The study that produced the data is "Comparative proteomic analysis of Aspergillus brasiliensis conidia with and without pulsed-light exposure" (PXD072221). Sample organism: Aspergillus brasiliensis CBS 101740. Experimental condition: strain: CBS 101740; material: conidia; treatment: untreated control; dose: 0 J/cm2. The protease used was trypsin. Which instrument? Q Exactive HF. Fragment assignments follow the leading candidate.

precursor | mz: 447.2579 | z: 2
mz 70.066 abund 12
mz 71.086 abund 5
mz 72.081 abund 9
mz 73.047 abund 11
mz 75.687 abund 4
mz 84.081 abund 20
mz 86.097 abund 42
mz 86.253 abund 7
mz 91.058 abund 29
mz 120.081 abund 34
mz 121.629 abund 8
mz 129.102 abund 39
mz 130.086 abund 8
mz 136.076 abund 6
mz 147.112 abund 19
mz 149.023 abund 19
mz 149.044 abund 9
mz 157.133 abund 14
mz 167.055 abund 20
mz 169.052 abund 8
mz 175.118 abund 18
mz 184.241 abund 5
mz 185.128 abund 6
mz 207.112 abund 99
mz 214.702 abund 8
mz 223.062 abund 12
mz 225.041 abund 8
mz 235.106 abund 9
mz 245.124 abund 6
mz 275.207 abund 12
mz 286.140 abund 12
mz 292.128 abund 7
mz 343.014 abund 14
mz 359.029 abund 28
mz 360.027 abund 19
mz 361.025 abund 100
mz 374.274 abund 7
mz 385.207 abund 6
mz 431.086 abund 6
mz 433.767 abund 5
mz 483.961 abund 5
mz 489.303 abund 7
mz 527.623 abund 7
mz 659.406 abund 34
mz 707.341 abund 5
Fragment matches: 147.112 (y_1+), 275.207 (y_2+), 374.274 (y_3+), 489.303 (y_4+), 659.406 (y_6+), 235.106 (b_2+), 292.128 (b_3+), 129.102 (y_1-H2O+), 130.086 (y_1-NH3+), 207.112 (a_2+), 286.140 (internal-GID), 385.207 (internal-GIDV), 72.081 (V immonium), 84.081 (K-NH3 immonium), 86.097 (L/I immonium), 120.081 (F immonium)
Match: SFGIDVKK
Confidence in the match: confident
Modified residues: none; Precursor error: -0.6 ppm; Explained intensity: 47%; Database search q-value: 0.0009; Source protein: Pentafunctional AROM polypeptide (ASPBRDRAFT_506980, A0A1L9UP61); Position in protein: 611-618; Measured neutral mass: 892.501 Da